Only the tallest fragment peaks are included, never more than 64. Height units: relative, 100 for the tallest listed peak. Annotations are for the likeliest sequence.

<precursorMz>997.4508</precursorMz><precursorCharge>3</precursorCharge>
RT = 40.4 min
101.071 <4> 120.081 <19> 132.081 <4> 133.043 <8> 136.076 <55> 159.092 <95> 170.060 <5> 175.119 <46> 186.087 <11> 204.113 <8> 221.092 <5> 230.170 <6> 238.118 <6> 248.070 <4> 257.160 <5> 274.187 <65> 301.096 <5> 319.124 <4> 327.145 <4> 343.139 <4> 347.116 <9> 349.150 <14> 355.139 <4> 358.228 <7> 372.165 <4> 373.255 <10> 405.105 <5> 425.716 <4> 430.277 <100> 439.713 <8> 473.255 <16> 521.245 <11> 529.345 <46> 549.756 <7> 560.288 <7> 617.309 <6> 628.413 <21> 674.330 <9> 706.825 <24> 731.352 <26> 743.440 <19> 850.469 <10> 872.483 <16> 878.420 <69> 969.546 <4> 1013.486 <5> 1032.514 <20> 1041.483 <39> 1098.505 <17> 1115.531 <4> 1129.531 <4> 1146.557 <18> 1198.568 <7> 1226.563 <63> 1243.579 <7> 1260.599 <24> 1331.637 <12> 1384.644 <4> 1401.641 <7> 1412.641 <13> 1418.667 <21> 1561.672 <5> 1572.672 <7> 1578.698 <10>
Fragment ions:
m/z 430.277: y4
m/z 159.092: immonium W
m/z 878.420: b7
m/z 274.187: y2
m/z 1226.563: b10
m/z 136.076: immonium Y
m/z 529.345: y5
m/z 175.119: y1
m/z 1041.483: b8
m/z 731.352: b6
m/z 1260.599: y11
m/z 628.413: y6
m/z 1418.667: y13
m/z 1032.514: y9
m/z 743.440: y7
m/z 120.081: immonium F
m/z 1146.557: y10
m/z 1098.505: b9
m/z 473.255: b2
m/z 872.483: y8
m/z 349.150: int(YGQ)
m/z 1412.641: b11
m/z 1331.637: y12
m/z 186.087: int(GQ)
m/z 373.255: y3
m/z 1578.698: y14
m/z 347.116: int(WC(+57.02))
m/z 674.330: b5
m/z 133.043: immonium C(cam)
m/z 358.228: b1
m/z 1243.579: y11-NH3
m/z 560.288: b3
m/z 1198.568: a10
m/z 1572.672: b12
m/z 1401.641: y13-NH3
m/z 617.309: b4
m/z 230.170: intact tag
m/z 1013.486: a8
m/z 221.092: int(YG)
m/z 1561.672: y14-NH3
m/z 405.105: int(C(+57.02)ED)
m/z 257.160: y2-NH3
m/z 1384.644: a11
m/z 248.070: int(C(+57.02)S)
m/z 372.165: int(GQW)
m/z 1129.531: y10-NH3
m/z 101.071: immonium Q
m/z 319.124: int(WC(+57.02)-CO)
What it could be:
#1 (+229.16)-QDSGGGFYGQWC(+57.02)SANNC(+57.02)EDVVGVVR | 99%
Molecular formula: C123[13C]4H189N36[15N]O43S2
Error: +0.7 ppm
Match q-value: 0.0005
Protein: Uncharacterized protein (E8L03_10730, A0ABX6NGN4)
Protein positions: 70-94
Organism: Oceanidesulfovibrio marinus

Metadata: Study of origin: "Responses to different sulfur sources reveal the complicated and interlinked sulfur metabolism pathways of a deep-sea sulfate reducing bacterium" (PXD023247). The origin of the sample is Oceanidesulfovibrio marinus. Recorded for this sample: run type: fraction series; strain: CS1; material: cells. Proteins were cut into peptides with trypsin. Recorded with HCD fragmentation (instrument: Q Exactive Plus).